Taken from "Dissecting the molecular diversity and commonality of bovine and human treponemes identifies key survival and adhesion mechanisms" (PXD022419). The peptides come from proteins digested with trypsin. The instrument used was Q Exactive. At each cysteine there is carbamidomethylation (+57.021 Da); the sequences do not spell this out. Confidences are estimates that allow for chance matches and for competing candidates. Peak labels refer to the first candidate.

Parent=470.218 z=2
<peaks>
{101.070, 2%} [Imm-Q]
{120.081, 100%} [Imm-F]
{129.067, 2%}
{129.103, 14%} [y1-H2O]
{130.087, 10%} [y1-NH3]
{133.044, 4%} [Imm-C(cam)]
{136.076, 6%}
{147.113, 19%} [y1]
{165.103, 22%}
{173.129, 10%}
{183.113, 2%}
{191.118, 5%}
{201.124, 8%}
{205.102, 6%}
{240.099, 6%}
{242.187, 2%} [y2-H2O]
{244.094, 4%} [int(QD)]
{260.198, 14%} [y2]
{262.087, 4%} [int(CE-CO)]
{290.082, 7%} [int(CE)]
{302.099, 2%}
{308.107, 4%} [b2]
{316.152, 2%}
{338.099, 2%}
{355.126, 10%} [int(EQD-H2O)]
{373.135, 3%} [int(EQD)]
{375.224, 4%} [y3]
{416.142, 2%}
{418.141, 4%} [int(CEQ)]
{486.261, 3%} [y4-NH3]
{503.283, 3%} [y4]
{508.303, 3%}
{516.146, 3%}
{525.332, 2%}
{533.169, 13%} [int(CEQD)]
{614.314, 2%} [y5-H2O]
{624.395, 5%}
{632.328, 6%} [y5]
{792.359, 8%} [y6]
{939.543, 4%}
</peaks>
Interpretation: FCEQDIK [99%]
Mods: only the fixed ones
Elemental formula: C40H62N10O14S
Intensity explained: 72%
Protein match: Uncharacterized protein (HMPREF9195_00962, A0AA87NMW7)
Residues: 5-11